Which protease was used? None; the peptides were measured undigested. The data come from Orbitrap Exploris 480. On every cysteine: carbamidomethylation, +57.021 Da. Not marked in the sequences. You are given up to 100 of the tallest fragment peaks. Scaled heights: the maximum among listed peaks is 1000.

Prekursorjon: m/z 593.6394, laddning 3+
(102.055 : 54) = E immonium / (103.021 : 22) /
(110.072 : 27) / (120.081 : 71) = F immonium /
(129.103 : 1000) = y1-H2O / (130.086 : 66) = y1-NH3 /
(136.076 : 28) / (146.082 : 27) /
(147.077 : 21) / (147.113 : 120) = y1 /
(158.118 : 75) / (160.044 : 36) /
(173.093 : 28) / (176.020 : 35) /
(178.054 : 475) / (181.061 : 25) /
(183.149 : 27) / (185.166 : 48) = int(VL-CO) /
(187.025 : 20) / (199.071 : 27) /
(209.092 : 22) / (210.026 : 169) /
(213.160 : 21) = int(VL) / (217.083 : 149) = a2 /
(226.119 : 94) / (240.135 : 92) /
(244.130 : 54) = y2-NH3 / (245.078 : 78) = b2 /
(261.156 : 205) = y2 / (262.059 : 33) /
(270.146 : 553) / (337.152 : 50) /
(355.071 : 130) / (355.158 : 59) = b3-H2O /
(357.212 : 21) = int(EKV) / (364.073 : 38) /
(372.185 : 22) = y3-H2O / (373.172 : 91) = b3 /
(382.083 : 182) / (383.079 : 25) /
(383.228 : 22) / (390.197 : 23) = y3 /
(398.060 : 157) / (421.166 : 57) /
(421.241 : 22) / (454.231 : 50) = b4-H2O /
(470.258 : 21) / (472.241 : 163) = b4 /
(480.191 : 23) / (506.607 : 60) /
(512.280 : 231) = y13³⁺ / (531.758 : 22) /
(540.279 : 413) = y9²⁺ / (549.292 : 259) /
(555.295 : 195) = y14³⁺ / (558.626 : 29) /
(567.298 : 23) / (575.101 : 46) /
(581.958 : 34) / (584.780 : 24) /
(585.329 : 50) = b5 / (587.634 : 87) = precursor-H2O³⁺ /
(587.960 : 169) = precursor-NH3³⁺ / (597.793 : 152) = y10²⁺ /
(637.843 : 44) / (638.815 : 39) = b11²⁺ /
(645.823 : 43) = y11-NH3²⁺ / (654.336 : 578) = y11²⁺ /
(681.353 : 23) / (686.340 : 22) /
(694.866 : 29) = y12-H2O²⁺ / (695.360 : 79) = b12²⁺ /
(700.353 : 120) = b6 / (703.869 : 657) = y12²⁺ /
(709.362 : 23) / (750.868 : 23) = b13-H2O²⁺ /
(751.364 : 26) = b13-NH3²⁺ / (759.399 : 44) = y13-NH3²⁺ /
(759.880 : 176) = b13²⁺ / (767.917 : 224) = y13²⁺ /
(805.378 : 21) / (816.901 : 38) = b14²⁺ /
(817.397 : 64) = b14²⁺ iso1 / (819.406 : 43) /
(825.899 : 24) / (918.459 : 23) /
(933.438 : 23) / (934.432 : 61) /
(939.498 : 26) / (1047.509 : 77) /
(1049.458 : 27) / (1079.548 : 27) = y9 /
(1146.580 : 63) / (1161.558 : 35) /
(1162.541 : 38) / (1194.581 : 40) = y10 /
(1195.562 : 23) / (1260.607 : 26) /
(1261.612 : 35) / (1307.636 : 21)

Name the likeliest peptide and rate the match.
DEKVLDSGFREIENK [secure, 99%]